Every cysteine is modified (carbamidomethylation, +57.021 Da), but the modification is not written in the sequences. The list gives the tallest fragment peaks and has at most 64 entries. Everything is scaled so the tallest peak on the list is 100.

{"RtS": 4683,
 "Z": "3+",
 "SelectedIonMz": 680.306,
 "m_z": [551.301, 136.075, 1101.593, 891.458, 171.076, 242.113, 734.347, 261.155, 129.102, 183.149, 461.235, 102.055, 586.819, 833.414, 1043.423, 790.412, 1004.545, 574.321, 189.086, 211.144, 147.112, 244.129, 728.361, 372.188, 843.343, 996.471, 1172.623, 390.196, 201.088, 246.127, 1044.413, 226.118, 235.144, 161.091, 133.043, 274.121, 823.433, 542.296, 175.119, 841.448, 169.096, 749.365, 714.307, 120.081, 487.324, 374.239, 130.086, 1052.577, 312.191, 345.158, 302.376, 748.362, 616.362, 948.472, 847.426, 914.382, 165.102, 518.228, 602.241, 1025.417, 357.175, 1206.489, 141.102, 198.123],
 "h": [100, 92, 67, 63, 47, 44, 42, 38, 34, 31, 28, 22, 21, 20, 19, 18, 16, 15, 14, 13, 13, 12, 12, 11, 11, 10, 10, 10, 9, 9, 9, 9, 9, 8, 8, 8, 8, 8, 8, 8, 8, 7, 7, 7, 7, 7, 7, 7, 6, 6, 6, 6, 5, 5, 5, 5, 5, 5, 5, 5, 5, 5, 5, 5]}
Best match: (fo)-NVDKNDEAEYVCIAENK (fairly high, 85%)
Modifications: formylation on the N-terminus; Chemical formula: C84H131N23O34S; Share of listed intensity explained: 44%; Residues the ladder does not order: N1-V2, D3-D6
Identified fragments:
  102.055 Imm-E
  129.102 y1-H2O+
  130.086 y1-NH3+
  133.043 Imm-C(cam)
  136.075 Imm-Y
  147.112 y1+
  242.113 b2+
  244.129 y2-NH3+
  261.155 y2+
  345.158 internal CIA
  372.188 y3-H2O+
  390.196 y3+
  461.235 y4+
  574.321 y5+
  714.307 b6+
  734.347 y6+
  833.414 y7+
  843.343 b7+
  914.382 b8+
  996.471 y8+
  1025.417 b9-H2O+
  1043.423 b9+
  1044.413 b9+ M+1
  1206.489 b10+

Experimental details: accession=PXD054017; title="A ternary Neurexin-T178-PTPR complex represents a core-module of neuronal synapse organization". Species listed for the study: Mus musculus and Rattus norvegicus. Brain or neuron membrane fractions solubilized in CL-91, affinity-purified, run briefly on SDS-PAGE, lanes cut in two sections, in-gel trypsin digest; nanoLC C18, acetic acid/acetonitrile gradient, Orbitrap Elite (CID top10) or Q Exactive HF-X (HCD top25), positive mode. Experimental condition: material: brain membrane fraction; treatment: none (input membranes); method: Q Exactive HF-X, HCD top25. The protein sample was treated with trypsin for digestion. Fragmentation mode: HCD.